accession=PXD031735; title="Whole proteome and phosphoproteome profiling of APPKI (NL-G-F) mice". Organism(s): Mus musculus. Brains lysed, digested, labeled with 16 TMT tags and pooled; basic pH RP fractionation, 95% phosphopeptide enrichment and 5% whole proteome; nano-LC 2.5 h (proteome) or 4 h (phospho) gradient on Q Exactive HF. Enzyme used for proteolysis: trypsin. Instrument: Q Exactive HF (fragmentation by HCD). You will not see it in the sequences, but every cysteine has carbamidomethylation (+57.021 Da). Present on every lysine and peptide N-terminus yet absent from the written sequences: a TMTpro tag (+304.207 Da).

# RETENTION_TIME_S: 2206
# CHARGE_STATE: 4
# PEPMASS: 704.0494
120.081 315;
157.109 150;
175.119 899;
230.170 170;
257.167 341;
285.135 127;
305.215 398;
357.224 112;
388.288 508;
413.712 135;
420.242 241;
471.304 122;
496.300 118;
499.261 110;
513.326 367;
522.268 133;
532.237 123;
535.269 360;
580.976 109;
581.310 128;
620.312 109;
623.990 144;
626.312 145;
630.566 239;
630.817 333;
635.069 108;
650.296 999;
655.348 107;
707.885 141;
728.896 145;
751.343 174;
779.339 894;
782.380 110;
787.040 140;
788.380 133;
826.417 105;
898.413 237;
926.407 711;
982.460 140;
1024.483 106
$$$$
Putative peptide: DDDEFHKS(+79.97)ES(+79.97)EDS(+79.97)IRR - fairly high
Modified residues: phosphorylation on S8, phosphorylation on S10 and phosphorylation on S13; Molecular formula: C95[13C]14H174N27[15N]4O49P3; Share of listed intensity explained: 63%; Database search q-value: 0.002; Source protein: Sodium channel protein type 1 subunit alpha (Scn1a, A2APX8); Species: Mus musculus; Measured neutral mass: 2812.168 Da; Residues whose order the peaks leave open: S8-R15
Labelled peaks: 175.12 is y1, 420.24 is b1, 535.27 is b2, 650.30 is b3, 779.34 is b4, 926.41 is b5, 532.24 is b6²⁺, 499.26 is b7³⁺, 157.11 is y1-H2O, 513.33 is y4-H3PO4, 257.17 is y4-H3PO4²⁺, 751.34 is a4, 898.41 is a5, 285.14 is internal-FH, 120.08 is immonium F, 305.22 is intact tag